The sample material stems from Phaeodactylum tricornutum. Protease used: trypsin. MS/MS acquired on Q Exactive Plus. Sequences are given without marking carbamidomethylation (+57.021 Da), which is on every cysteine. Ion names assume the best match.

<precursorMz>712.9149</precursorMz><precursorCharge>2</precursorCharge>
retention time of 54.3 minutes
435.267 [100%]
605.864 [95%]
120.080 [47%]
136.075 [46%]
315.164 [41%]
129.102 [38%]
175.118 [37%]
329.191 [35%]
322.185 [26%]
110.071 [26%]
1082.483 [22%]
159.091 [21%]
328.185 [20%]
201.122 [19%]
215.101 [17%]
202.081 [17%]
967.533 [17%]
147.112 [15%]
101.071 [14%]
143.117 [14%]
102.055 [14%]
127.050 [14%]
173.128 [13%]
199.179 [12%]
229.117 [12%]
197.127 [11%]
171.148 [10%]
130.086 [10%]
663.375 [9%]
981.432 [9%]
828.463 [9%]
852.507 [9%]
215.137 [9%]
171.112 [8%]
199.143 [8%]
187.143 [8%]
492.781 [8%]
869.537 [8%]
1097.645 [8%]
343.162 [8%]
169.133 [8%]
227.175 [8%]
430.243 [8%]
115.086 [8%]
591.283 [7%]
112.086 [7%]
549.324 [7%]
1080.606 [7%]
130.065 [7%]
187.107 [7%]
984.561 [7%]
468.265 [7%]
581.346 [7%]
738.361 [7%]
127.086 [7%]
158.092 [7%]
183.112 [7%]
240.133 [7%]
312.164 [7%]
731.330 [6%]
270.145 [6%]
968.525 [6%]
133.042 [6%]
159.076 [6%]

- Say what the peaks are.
  y1 = 175.118; y3 = 329.191; y8 = 869.537; y8(2+) = 435.267; y9 = 984.561; y9(2+) = 492.781; y10 = 1097.645; y10(2+) = 549.324; y11(2+) = 605.864; y12(2+) = 663.375; b2 = 215.101; b3 = 328.185; y1-NH3 = 158.092; y3-NH3 = 312.164; y4-NH3 = 468.265; y5-NH3 = 581.346; y8-NH3 = 852.507; y9-NH3 = 967.533; y10-NH3 = 1080.606; a2 = 187.107; internal SA = 159.076; internal IL-CO = 199.179; internal DI-CO = 201.122; internal IL = 227.175; internal DI = 229.117; Imm-R-NH3 = 112.086

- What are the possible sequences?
  VDILDSALLRPGR
Confidence: very strong

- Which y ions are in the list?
  y1, y3, y8, y9, y10, y11 and y12.

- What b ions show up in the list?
  b2 and b3.